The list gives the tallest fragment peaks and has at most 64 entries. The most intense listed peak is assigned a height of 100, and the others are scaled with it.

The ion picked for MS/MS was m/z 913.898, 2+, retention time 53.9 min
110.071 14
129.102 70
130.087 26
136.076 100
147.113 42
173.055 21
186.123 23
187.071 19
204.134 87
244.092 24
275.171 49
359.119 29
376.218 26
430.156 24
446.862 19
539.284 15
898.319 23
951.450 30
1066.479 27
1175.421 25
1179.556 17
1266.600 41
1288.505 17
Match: GDADAMSLDGGYIYTAGK, carrying a sodium ion in place of a proton (+21.982 Da) at an undetermined site [probable, 90%]
Measured neutral mass: 1825.781 Da
Fragment assignments:
* 129.10 = y1-H2O
* 130.09 = y1-NH3
* 136.08 = imm(Y)
* 147.11 = y1
* 173.06 = b2
* 186.12 = y2-H2O
* 187.07 = internal-DA
* 204.13 = y2
* 244.09 = b3
* 275.17 = y3
* 359.12 = b4
* 376.22 = y4
* 430.16 = b5
* 539.28 = y5
* 898.32 = b9
* 1066.48 = y10
* 1175.42 = b12
* 1179.56 = y11
* 1266.60 = y12
* 1288.51 = b13

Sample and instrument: Origin (species): Mus musculus. Sample conditions: strain: CD1; material: plasma; extract: heparin-bound fraction; health: normal pancreas. Proteolytic enzyme: trypsin. Data acquired on Q Exactive.